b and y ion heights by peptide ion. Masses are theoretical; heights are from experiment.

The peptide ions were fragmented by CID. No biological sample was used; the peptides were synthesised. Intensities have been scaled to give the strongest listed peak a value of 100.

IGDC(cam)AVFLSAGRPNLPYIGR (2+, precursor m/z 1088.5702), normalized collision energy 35
(345.224,1) y3
(446.170,1) b4
(508.288,1) y4
(517.208,1) b5
(605.341,8) y5
(607.344,1) y11^2
(616.276,1) b6
(624.314,1) b12^2
(650.860,1) y12^2
(707.402,1) y13^2
(718.425,3) y6
(729.862,1) b14^2
(763.344,2) b7
(780.936,3) y14^2
(786.404,1) b15^2
(830.470,2) y15^2
(832.468,2) y7
(865.989,3) y16^2
(876.428,1) b8
(916.462,1) b17^2
(929.520,22) y8
(946.004,100) y17^2
(963.460,1) b9
(973.004,1) b18^2
(1001.514,1) b19^2
(1003.517,8) y18^2
(1032.028,2) y19^2
(1034.498,2) b10
(1091.519,1) b11
(1142.643,1) y10
(1213.680,1) y11
(1247.620,9) b12
(1300.712,1) y12
(1344.673,1) b13
(1413.796,1) y13
(1458.716,3) b14
(1560.865,1) y14
(1571.800,5) b15
(1659.933,1) y15
(1668.853,1) b16
(1831.916,1) b17
(1945.000,1) b18

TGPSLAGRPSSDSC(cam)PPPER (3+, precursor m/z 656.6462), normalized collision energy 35
(201.111,1) y3^2
(249.637,1) y4^2
(256.129,1) b3
(298.164,10) y5^2
(304.162,1) y2
(343.161,1) b4
(370.706,1) b8^2
(378.179,2) y6^2
(401.214,2) y3
(419.233,1) b9^2
(456.245,8) b5
(479.208,1) y8^2
(498.267,5) y4
(506.265,1) b11^2
(522.724,1) y9^2
(527.282,6) b6
(563.778,4) b12^2
(566.240,1) y10^2
(584.304,1) b7
(595.320,41) y5
(607.294,5) b13^2
(614.767,12) y11^2
(687.309,17) b14^2
(692.817,3) y12^2
(721.328,54) y13^2
(735.836,2) b15^2
(740.405,6) b8
(755.350,3) y6
(756.847,100) y14^2
(784.362,1) b16^2
(813.389,23) y15^2
(832.888,1) b17^2
(837.458,1) b9
(842.383,4) y7
(856.905,11) y16^2
(897.410,2) b18^2
(905.431,7) y17^2
(924.490,1) b10
(933.942,2) y18^2
(957.409,1) y8
(1011.522,1) b11
(1044.442,1) y9
(1126.549,1) b12
(1131.474,1) y10
(1213.581,1) b13
(1228.526,1) y11
(1373.611,3) b14

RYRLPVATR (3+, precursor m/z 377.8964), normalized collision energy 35
(174.106,1) y3^2
(175.119,23) y1
(223.640,1) y4^2
(238.640,100) b3^2
(272.166,26) y5^2
(276.167,7) y2
(295.182,15) b4^2
(320.172,9) b2
(328.708,6) y6^2
(343.708,4) b5^2
(347.204,83) y3
(393.243,11) b6^2
(406.759,7) y7^2
(428.761,30) b7^2
(446.272,28) y4
(476.273,4) b3
(479.285,41) b8^2
(488.290,64) y8^2
(543.325,71) y5
(589.357,1) b4
(656.409,13) y6
(686.410,1) b5
(785.478,1) b6
(812.510,1) y7
(856.515,1) b7

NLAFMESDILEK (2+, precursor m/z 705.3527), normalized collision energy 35
(228.134,26) b2
(276.155,5) y2
(299.171,38) b3
(389.239,14) y3
(417.216,1) y7^2
(446.240,21) b4
(482.736,1) y8^2
(502.324,9) y4
(556.271,2) y9^2
(577.280,16) b5
(591.789,10) y10^2
(617.350,13) y5
(648.331,4) y11^2
(704.383,1) y6
(793.355,5) b7
(833.425,42) y7
(908.382,4) b8
(964.466,80) y8
(1021.466,11) b9
(1111.534,100) y9
(1134.550,10) b10
(1182.571,75) y10
(1263.593,11) b11
(1295.655,1) y11

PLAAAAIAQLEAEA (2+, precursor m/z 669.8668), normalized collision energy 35
(211.144,1) b2
(219.098,2) y2
(282.181,4) b3
(290.135,5) y3
(353.218,4) b4
(419.177,7) y4
(424.255,9) b5
(495.293,30) b6
(532.261,16) y5
(608.377,100) b7
(660.320,27) y6
(679.414,14) b8
(731.357,68) y7
(807.472,28) b9
(844.441,15) y8
(915.478,8) y9
(920.556,21) b10
(986.515,3) y10
(1049.599,24) b11
(1057.552,4) y11
(1120.636,20) b12
(1128.589,1) y12
(1241.674,1) y13
(1249.679,1) b13

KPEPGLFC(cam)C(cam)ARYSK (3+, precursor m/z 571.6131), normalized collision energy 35
(178.102,1) b3^2
(199.108,2) y3^2
(226.155,4) b2
(234.145,1) y2
(255.140,1) b5^2
(277.158,1) y4^2
(311.682,1) b6^2
(312.677,1) y5^2
(355.198,3) b3
(385.216,1) b7^2
(397.208,2) y3
(452.250,1) b4
(465.231,1) b8^2
(472.707,6) y7^2
(509.272,2) b5
(545.246,2) b9^2
(546.242,11) y8^2
(553.309,15) y4
(602.784,1) y9^2
(622.356,6) b6
(624.346,3) y5
(631.294,2) y10^2
(658.816,2) b11^2
(679.821,55) y11^2
(740.347,3) b12^2
(744.342,21) y12^2
(769.424,4) b7
(783.863,18) b13^2
(784.377,18) y6
(792.869,100) y13^2
(929.455,1) b8
(944.408,3) y7
(1089.486,1) b9
(1091.476,1) y8
(1160.523,1) b10
(1204.560,1) y9
(1261.582,1) y10
(1358.634,1) y11

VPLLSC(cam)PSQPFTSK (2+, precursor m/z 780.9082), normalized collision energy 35
(234.145,2) y2
(310.213,5) b3
(335.193,3) y3
(397.706,3) y7^2
(423.297,9) b4
(446.232,2) y8^2
(482.261,3) y4
(510.329,7) b5
(526.247,3) y9^2
(569.763,3) y10^2
(579.314,41) y5
(626.306,2) y11^2
(670.359,17) b6
(707.372,8) y6
(731.374,100) y13^2
(767.412,6) b7
(794.404,3) y7
(854.444,1) b8
(891.457,54) y8
(982.503,20) b9
(1051.488,26) y9
(1079.555,1) b10
(1138.520,54) y10
(1226.624,5) b11
(1251.604,15) y11
(1327.672,6) b12
(1364.688,14) y12
(1414.703,5) b13
(1461.741,1) y13

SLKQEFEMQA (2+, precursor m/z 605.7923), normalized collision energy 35
(201.123,7) b2
(218.114,7) y2
(329.218,4) b3
(349.154,18) y3
(367.198,1) b6^2
(431.719,2) b7^2
(457.277,6) b4
(478.197,12) y4
(497.239,15) b8^2
(505.734,14) y8^2
(561.268,100) b9^2
(586.320,19) b5
(625.265,13) y5
(733.388,30) b6
(754.308,4) y6
(862.430,44) b7
(882.366,11) y7
(993.471,41) b8
(1010.461,14) y8
(1121.530,1) b9
(1123.545,1) y9

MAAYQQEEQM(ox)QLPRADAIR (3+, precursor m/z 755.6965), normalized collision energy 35
(273.156,1) y5^2
(274.122,14) b3
(288.203,2) y2
(351.206,1) y6^2
(359.240,11) y3
(399.733,29) y7^2
(437.185,8) b4
(456.275,21) y8^2
(474.267,2) y4
(520.304,13) y9^2
(545.304,4) y5
(565.244,12) b5
(593.822,15) y10^2
(657.851,25) y11^2
(693.302,13) b6
(701.405,7) y6
(722.372,52) y12^2
(786.894,80) y13^2
(798.458,2) y7
(822.345,9) b7
(850.923,100) y14^2
(860.893,12) b14^2
(896.411,2) b15^2
(911.542,4) y8
(914.952,93) y15^2
(951.388,4) b8
(953.925,2) b16^2
(989.443,16) b17^2
(1045.985,9) b18^2
(1067.521,15) y18^2
(1079.446,9) b9
(1186.636,1) y10
(1226.482,2) b10
(1314.695,1) y11
(1354.540,3) b11
(1467.624,10) b12

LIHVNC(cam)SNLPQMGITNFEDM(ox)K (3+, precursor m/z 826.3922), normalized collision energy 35
(289.176,2) b5^2
(294.148,12) y2
(343.147,21) y5^2
(364.234,6) b3
(369.192,2) b6^2
(400.168,2) y6^2
(409.175,23) y3
(450.692,7) y7^2
(463.303,5) b4
(469.729,7) b8^2
(507.234,7) y8^2
(526.271,22) b9^2
(538.218,16) y4
(574.798,11) b10^2
(577.346,12) b5
(601.265,26) y10^2
(638.827,42) b11^2
(665.294,6) y11^2
(685.286,28) y5
(704.347,67) b12^2
(713.821,94) y12^2
(732.858,24) b13^2
(737.376,10) b6
(770.363,30) y13^2
(799.329,81) y6
(839.924,8) b15^2
(870.900,23) y15^2
(896.945,9) b16^2
(900.377,97) y7
(938.451,27) b8
(970.479,28) b17^2
(1007.937,7) y17^2
(1013.461,29) y8
(1035.001,20) b18^2
(1051.535,100) b9
(1057.471,3) y18^2
(1070.482,63) y9
(1126.001,7) y19^2
(1166.032,10) b20^2
(1182.543,4) y20^2
(1201.523,20) y10
(1276.647,7) b11
(1329.581,4) y11
(1407.687,5) b12
(1426.634,13) y12
(1464.709,1) b13
(1577.793,1) b14
(1740.793,1) y15

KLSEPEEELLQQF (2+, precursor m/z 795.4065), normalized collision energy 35
(242.186,4) b2
(294.145,17) y2
(329.218,2) b3
(342.682,1) b6^2
(407.203,1) b7^2
(422.203,16) y3
(458.261,25) b4
(528.266,3) b9^2
(535.287,11) y4
(555.314,3) b5
(584.808,7) b10^2
(648.372,19) y5
(648.838,24) b11^2
(684.356,9) b6
(712.867,100) b12^2
(777.414,38) y6
(813.399,11) b7
(906.457,3) y7
(942.441,20) b8
(1035.499,2) y8
(1055.526,44) b9
(1132.552,37) y9
(1168.610,85) b10
(1261.595,4) y10
(1296.668,73) b11
(1348.627,3) y11
(1424.727,1) b12
(1461.711,1) y12

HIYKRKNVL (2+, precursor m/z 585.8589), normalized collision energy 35
(251.150,32) b2
(413.756,8) b6^2
(414.214,4) b3
(460.787,2) y7^2
(470.777,6) b7^2
(473.308,5) y4
(517.329,25) y8^2
(520.312,51) b8^2
(542.309,6) b4
(629.409,7) y5
(698.410,2) b5
(757.504,16) y6
(826.505,3) b6
(920.568,100) y7
(1033.652,4) y8

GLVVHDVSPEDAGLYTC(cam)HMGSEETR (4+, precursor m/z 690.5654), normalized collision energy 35
(270.181,1) b3
(276.167,4) y2
(311.146,1) y5^2
(311.171,1) b6^2
(316.140,1) y8^3
(339.656,1) y6^2
(369.250,1) b4
(369.483,1) y9^3
(403.166,1) y10^3
(404.222,2) b8^2
(405.177,3) y7^2
(405.209,3) y3
(452.748,2) b9^2
(457.520,1) y11^3
(473.706,4) y8^2
(506.309,1) b5
(514.222,2) y13^3
(517.269,10) b10^2
(534.252,2) y4
(537.901,5) y14^3
(553.721,22) y9^2
(574.783,17) b11^2
(576.243,5) y15^3
(604.245,27) y10^2
(610.301,46) b12^2
(619.258,1) y16^3
(621.284,4) y5
(621.336,4) b6
(638.812,30) b13^2
(651.609,100) y17^3
(678.305,18) y6
(685.777,1) y11^2
(694.652,1) b19^3
(695.354,1) b14^2
(713.642,1) y19^3
(713.659,1) b20^3
(720.404,13) b7
(742.319,27) y12^2
(742.670,27) b21^3
(751.984,1) y20^3
(770.830,100) y13^2
(797.671,4) y21^3
(806.348,20) y14^2
(807.436,50) b8
(809.346,11) y7
(827.410,9) b16^2
(828.698,4) b23^3
(862.381,1) b24^3
(863.862,60) y15^2
(904.489,1) b9
(907.425,2) b17^2
(928.383,6) y16^2
(946.405,4) y8
(975.954,1) b18^2
(976.909,18) y17^2
(1020.425,2) y18^2
(1033.531,4) b10
(1041.475,1) b19^2
(1069.959,1) y19^2
(1069.985,1) b20^2
(1106.435,2) y9
(1113.501,1) b21^2
(1127.473,1) y20^2
(1148.558,2) b11
(1196.002,1) y21^2
(1219.595,1) b12
(1245.537,1) y22^2
(1276.617,2) b13
(1389.701,1) b14